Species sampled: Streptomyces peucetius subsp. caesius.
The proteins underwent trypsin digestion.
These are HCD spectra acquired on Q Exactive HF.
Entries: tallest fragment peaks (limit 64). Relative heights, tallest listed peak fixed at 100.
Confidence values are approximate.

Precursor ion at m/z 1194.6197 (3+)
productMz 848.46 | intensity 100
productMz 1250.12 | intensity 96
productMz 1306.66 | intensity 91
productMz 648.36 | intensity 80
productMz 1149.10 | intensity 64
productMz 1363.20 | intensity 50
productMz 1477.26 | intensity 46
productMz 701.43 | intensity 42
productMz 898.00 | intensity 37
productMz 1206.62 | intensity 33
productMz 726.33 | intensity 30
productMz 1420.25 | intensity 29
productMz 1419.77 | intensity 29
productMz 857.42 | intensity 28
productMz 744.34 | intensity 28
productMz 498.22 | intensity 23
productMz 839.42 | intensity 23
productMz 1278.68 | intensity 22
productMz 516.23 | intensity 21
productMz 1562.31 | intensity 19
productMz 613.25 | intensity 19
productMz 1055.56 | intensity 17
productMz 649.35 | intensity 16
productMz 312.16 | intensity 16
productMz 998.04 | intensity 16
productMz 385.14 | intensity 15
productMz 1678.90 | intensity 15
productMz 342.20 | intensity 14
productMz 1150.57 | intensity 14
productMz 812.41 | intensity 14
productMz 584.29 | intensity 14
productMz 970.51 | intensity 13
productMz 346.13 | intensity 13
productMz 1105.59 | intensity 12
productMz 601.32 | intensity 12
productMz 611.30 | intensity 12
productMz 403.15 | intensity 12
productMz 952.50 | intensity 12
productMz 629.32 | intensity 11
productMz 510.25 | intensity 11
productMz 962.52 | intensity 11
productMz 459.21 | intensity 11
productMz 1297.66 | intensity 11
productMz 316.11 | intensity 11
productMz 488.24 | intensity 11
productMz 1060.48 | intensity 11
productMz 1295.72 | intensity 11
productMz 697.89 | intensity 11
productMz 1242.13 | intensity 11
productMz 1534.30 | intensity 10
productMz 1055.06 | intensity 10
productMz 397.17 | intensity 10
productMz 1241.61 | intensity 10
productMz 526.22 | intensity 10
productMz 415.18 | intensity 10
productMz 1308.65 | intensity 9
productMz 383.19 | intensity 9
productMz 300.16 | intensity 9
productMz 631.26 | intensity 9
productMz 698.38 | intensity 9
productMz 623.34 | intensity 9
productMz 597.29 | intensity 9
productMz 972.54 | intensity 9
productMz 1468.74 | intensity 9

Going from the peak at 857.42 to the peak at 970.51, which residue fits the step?
The residue matching the gap of 113.09 is leucine or isoleucine (L/I), residue mass 113.08.

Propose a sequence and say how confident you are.
LSEEGIDLLLSDSTNAEVPGFVPPERDISNVLR - very strong

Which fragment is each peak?
300.16 [EGI internal]; 312.16 [b3-H2O]; 316.11 [EEG internal]; 342.20 [IDL internal]; 346.13 [SEE internal]; 383.19 [EVPG internal]; 403.15 [SEEG internal]; 415.18 [EGID internal]; 459.21 [b4]; 488.24 [a5]; 498.22 [b5-H2O]; 516.23 [b5]; 601.32 [a6]; 611.30 [b6-H2O]; 629.32 [b6]; 648.36 [y11++]; 697.89 [y12++]; 701.43 [y6]; 726.33 [b7-H2O]; 744.34 [b7]; 839.42 [b8-H2O]; 848.46 [y15++]; 857.42 [b8]; 898.00 [y16++]; 952.50 [b9-H2O]; 962.52 [y17++]; 970.51 [b9]; 972.54 [y8]; 998.04 [y18++]; 1055.06 [y19++]; 1055.56 [y19++ M+1]; 1105.59 [y20++]; 1149.10 [y21++]; 1206.62 [y22++]; 1241.61 [y23-NH3++]; 1250.12 [y23++]; 1278.68 [y11-NH3]; 1295.72 [y11]; 1297.66 [y24-H2O++]; 1306.66 [y24++]; 1363.20 [y25++]; 1419.77 [y26++]; 1468.74 [y27-NH3++]; 1477.26 [y27++]; 1562.31 [y29++]; 1678.90 [y15-NH3]

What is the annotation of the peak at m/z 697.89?
Ion: y12++. m/z: 697.89. Corresponds to the last 12 residues (VPPERDISNVLR), charge 2+.

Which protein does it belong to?
Ribonuclease J (rnj, A0ABY6IG02), residues 194 to 226.